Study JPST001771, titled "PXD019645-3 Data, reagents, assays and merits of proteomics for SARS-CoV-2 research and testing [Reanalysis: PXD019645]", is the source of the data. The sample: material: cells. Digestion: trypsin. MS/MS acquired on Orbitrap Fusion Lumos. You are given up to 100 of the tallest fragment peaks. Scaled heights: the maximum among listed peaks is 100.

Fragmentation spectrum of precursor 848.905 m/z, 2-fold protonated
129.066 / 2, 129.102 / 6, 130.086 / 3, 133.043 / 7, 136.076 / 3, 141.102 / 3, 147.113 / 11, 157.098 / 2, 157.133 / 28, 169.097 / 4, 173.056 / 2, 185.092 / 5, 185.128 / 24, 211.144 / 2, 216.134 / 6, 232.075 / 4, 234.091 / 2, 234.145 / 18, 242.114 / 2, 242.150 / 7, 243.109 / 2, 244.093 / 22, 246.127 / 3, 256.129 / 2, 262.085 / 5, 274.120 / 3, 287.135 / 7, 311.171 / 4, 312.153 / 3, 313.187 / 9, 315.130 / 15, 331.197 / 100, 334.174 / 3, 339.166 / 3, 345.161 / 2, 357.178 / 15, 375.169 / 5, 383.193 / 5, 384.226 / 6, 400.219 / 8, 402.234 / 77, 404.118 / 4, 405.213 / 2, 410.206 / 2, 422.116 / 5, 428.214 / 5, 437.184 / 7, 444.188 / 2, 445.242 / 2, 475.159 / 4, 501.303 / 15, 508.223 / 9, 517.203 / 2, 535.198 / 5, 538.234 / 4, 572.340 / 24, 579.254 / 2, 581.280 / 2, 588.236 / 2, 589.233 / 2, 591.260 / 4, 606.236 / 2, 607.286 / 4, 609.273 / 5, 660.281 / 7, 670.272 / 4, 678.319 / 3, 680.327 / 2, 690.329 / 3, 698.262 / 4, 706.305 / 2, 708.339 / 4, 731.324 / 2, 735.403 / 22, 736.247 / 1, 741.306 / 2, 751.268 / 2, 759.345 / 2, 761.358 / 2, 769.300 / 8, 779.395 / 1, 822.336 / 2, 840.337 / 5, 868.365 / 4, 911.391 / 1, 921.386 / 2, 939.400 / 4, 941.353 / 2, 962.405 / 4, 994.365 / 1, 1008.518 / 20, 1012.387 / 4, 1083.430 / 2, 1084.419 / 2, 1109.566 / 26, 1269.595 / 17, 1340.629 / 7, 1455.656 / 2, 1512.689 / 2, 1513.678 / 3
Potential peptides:
#1 LAGDAC[+57.0215]TC[+57.0215]LYAVAPSK 99%
PTMs: carbamidomethylation on C6 and carbamidomethylation on C8
Intensity explained: 80%
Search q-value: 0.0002
Precursor neutral mass: 1695.795 Da
Residues the ladder does not order: L1-A2, C8-L9
Matched peaks:
147.113,y1
234.145,y2
331.197,y3
402.234,y4
501.303,y5
572.340,y6
735.403,y7
1008.518,y9
1109.566,y10
1269.595,y11
1340.629,y12
1455.656,y13
1512.689,y14
185.128,b2
242.150,b3
357.178,b4
428.214,b5
962.405,b9
129.102,y1-H2O
130.086,y1-NH3
216.134,y2-H2O
313.187,y3-H2O
384.226,y4-H2O
339.166,b4-H2O
410.206,b5-H2O
157.133,a2
400.219,a5
129.066,internal AG
141.102,internal AP-CO
157.098,internal PS-CO
169.097,internal AP
173.056,internal GD
185.092,internal PS
232.075,internal AC[+57.0215]
234.091,internal C[+57.0215]T-CO
244.093,internal AGD
246.127,internal C[+57.0215]L-CO
256.129,internal APS
262.085,internal C[+57.0215]T
274.120,internal C[+57.0215]L
315.130,internal AGDA
334.174,internal YAV
375.169,internal TC[+57.0215]L
405.213,internal YAVA
422.116,internal C[+57.0215]TC[+57.0215]
437.184,internal C[+57.0215]LY
508.223,internal C[+57.0215]LYA
535.198,internal C[+57.0215]TC[+57.0215]L
538.234,internal TC[+57.0215]LY
133.043,Imm-C(cam)
136.076,Imm-Y